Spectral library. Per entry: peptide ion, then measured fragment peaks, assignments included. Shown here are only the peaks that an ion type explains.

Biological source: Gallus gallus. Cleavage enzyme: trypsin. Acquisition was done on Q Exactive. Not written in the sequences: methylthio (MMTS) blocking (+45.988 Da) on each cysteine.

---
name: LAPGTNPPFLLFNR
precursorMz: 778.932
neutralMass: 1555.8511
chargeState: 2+
mz_values: [120.081,155.083,175.117,238.118,256.129,289.161,309.153,370.172,436.230,453.761,455.267,502.290,549.315,568.352,600.830,662.393,677.866,686.872,809.466,889.498,906.520,986.549,1003.572,1117.616,1218.663,1275.685,1355.713,1372.740]
intensity_values: [3.7,14.2,6.7,7.1,13.2,2.8,3.2,23.8,6.4,5.1,2.1,53.8,7.0,1.9,1.5,5.9,13.5,31.6,4.4,1.1,36.5,5.8,100.0,17.0,6.4,11.3,3.5,7.7]
label: ["imm. F","int. PG","y1+","int. PGT-H2O","int. PGT","y2+","int. NPP","int. PGTN","y3+","y7++","int. PPFL","y8++","y4+","int. PPFLL","y10-H2O++","y5+","y12-H2O++","y12++","y6+","y7-NH3+","y7+","y8-NH3+","y8+","y9+","y10+","y11+","y12-NH3+","y12+"]
Estimated probability: 0.99

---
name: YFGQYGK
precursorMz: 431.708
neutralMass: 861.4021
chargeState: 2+
mz_values: [120.081,136.076,204.134,283.145,333.154,367.198,478.232,535.258,552.278,699.346]
intensity_values: [32.3,100.0,14.9,18.8,7.2,21.9,3.4,1.5,18.4,11.6]
label: ["imm. F","imm. Y","y2+","a2+","int. FGQ","y3+","y4-NH3+","y5-NH3+","y5+","y6+"]
Estimated probability: 0.90

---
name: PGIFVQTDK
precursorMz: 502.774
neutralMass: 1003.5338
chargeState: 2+
mz_values: [120.081,147.113,155.082,268.165,318.181,363.187,375.203,474.222,491.247,590.317,737.383,889.470,907.490]
intensity_values: [100.0,50.2,60.6,11.3,7.8,16.0,5.6,8.7,11.2,12.6,24.3,9.6,29.9]
label: ["imm. F","y1+","b2+","b3+","int. GIF","y3+","int. FVQ","y4-NH3+","y4+","y5+","y6+","y8-H2O+","y8+"]
Estimated probability: 0.99

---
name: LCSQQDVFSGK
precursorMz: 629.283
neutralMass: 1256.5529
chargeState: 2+
mz_values: [120.081,187.108,204.134,235.093,263.087,291.166,332.115,438.235,459.184,537.306,652.329,763.364,780.385,995.479,1144.471]
intensity_values: [96.7,69.6,31.3,100.0,39.3,54.6,10.2,63.4,12.4,21.7,40.9,26.8,37.3,63.0,26.3]
label: ["imm. F","y2-NH3+","y2+","a2+","b2+","y3+","b3-H2O+","y4+","int. SQQD","y5+","y6+","y7-NH3+","y7+","y9+","y10+"]
Estimated probability: 0.99

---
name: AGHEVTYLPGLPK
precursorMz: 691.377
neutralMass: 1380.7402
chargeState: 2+
mz_values: [110.071,136.076,147.113,155.082,195.088,244.166,266.124,357.252,367.172,395.167,466.240,494.235,511.324,577.274,595.283,627.348,682.370,758.345,787.476,843.439,853.423,871.433,888.521,987.589,1025.504,1116.631]
intensity_values: [54.2,27.4,22.0,9.1,2.9,100.0,39.8,3.8,9.7,39.9,6.9,23.1,48.4,6.9,10.2,25.1,7.1,16.7,6.8,4.3,7.4,38.0,24.1,23.8,8.5,20.7]
label: ["imm. H","imm. Y","y1+","int. PG","int. GH","y2+","b3+","y3+","a4+","b4+","a5+","b5+","y5+","b6-H2O+","b6+","y11++","parent-H2O++","b7+","y7+","a8+","b8-H2O+","b8+","y8+","y9+","b10+","y10+"]
Estimated probability: 0.99